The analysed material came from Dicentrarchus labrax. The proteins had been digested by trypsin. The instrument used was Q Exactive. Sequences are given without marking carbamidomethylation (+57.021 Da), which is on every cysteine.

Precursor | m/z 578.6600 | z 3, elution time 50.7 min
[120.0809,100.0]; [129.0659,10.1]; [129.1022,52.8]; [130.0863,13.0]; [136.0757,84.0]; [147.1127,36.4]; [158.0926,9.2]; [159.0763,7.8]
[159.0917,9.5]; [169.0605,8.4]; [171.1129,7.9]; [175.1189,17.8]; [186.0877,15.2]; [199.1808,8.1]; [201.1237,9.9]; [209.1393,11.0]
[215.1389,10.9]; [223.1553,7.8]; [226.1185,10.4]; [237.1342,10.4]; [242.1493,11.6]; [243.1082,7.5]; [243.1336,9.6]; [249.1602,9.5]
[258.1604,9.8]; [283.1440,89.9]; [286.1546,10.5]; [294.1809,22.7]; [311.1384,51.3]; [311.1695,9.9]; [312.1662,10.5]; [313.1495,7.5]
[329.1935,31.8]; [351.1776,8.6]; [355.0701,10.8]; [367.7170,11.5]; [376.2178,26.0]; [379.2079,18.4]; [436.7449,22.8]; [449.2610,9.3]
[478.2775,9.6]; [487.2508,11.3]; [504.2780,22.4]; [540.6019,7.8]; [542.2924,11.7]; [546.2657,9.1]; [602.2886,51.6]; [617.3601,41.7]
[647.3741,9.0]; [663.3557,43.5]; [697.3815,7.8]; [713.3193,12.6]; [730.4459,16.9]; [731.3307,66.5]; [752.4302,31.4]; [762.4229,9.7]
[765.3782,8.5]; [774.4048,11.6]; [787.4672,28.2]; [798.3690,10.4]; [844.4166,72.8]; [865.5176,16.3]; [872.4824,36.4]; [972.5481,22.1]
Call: LQHVNAVGQGLIQSAAK (99%)
Formula: C75H128N24O23; Calculated monoisotopic mass: 1732.9584 Da; Mass error: -0.1 ppm; Share of listed intensity explained: 29%; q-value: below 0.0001; Residues the ladder does not order: L1-Q2, N5-A6, G8-Q9, S14-A16
Assignments:
* 129.10 = y1-H2O
* 663.36 = b6
* 617.36 = y6
* 147.11 = y1
* 787.47 = y8
* 376.22 = y4
* 504.28 = y5
* 972.55 = y10
* 379.21 = b3
* 730.45 = y7
* 130.09 = y1-NH3
* 242.15 = b2
* 487.25 = y5-NH3
* 201.12 = y2-NH3
* 762.42 = b7
* 478.28 = b4
* 449.26 = y9-H2O^2
* 351.18 = internal-HVN
* 243.11 = internal-GQG